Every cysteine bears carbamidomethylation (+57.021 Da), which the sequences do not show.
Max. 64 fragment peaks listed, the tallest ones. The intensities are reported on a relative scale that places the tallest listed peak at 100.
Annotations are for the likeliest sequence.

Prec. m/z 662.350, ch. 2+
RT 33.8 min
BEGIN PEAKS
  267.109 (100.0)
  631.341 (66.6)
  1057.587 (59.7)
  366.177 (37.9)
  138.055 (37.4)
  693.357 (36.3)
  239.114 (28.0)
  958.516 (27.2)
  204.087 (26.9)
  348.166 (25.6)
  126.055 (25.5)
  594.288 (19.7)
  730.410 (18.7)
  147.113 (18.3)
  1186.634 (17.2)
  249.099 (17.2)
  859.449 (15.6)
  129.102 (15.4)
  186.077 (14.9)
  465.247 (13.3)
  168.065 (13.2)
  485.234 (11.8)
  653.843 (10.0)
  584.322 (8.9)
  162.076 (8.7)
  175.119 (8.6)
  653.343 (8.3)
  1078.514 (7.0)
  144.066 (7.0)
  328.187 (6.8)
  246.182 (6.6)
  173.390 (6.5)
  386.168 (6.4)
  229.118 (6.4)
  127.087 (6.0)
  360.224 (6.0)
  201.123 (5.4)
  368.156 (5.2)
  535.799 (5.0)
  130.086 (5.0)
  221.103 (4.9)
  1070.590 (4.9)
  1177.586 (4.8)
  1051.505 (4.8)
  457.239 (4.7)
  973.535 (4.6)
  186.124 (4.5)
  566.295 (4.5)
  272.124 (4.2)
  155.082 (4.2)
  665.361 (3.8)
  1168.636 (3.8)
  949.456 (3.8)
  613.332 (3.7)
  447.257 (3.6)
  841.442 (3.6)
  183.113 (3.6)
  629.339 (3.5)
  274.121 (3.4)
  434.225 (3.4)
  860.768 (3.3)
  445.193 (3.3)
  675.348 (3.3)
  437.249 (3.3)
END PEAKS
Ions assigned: {"y1 +K": 147.113, "y2 +V": 246.182, "y3 +N": 360.224, "y4 +S": 447.257, "y6 +PS": 631.341, "y7 +V": 730.410, "y8 +E": 859.449, "y9 +V": 958.516, "y10 +V": 1057.587, "y11 +E": 1186.634, "b2 +HE": 267.109, "b3 +V": 366.177, "b4 +V": 465.247, "b5 +E": 594.288, "b6 +V": 693.357, "b10": 1078.514, "b11 +V": 1177.586, "y1-H2O": 129.102, "y1-NH3": 130.086, "y6-H2O": 613.332, "y8-H2O": 841.442, "b2-H2O": 249.099, "b3-H2O": 348.166, "b6-H2O": 675.348, "a2": 239.114, "a4": 437.249, "a5": 566.295, "a6": 665.361, "precursor-H2O^2+": 653.343, "int. EV-CO": 201.123, "int. EV": 229.118, "int. PSS": 272.124, "int. EVV": 328.187, "int. PSSN": 386.168, "int. PSSNV": 485.234, "precursor-H2O^2+ isotope": 653.843}
Sequence: HEVVEVPSSNVK, 0.99
Elemental formula: C57H94N16O20; Intensity explained: 73%; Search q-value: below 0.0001; Residues the ladder does not order: P7-S8

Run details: Sample conditions: organism: human gut microbiota; material: fecal microbes (stool). The protease here was trypsin. The peptide ions were fragmented by HCD; the mass spectrometer was Orbitrap Fusion.